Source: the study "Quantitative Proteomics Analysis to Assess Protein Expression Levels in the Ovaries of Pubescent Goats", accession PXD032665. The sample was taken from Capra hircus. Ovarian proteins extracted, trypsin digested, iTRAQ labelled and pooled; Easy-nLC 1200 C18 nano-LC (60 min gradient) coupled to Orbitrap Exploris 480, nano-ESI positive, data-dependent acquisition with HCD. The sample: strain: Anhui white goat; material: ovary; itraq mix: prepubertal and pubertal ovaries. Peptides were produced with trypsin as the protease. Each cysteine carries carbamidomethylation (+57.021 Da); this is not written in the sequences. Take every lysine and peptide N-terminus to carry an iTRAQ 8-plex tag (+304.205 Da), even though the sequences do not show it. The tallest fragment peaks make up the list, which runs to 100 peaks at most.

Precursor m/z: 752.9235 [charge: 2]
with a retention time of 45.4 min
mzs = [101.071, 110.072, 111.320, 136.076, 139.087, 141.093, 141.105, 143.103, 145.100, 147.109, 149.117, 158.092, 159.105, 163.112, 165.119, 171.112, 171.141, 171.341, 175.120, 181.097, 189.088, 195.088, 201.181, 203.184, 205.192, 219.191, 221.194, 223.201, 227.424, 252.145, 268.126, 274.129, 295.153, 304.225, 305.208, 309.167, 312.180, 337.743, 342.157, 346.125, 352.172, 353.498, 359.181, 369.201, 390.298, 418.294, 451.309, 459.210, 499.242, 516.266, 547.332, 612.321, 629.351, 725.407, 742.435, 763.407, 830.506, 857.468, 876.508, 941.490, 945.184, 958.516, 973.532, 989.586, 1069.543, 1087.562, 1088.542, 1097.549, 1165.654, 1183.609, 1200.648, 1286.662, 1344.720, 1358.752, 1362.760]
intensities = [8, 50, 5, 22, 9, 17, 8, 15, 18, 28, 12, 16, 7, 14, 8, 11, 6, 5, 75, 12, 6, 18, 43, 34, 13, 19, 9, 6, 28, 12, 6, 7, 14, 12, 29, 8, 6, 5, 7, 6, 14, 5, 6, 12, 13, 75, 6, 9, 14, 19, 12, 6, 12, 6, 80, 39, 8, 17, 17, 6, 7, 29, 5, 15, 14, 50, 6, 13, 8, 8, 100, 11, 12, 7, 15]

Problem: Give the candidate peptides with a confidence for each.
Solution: LETDILFGHR, 99%

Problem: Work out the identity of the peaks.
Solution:
742.435 → y6
175.120 → y1
418.294 → b1
1087.562 → y9
110.072 → imm. H
763.407 → b4
958.516 → y8
516.266 → y4
195.088 → int(GH)
876.508 → b5
857.468 → y7
158.092 → y1-NH3
989.586 → b6
499.242 → y4-NH3
352.172 → y3-NH3
295.153 → y2-NH3
1069.543 → y9-H2O
390.298 → a1
369.201 → y3
547.332 → b2
629.351 → y5
459.210 → int(ETDI)
342.157 → int(FGH)
612.321 → y5-NH3
941.490 → y8-NH3
725.407 → y6-NH3
346.125 → int(ETD)
312.180 → y2

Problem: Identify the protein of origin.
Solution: Pyridoxal phosphatase (A0A8C2SGQ0), residues 240 to 249; the same sequence is also encoded elsewhere (other genes: 1).

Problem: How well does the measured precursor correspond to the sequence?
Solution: Using the theoretical m/z of 752.9249, one obtains an error of -1.8 ppm.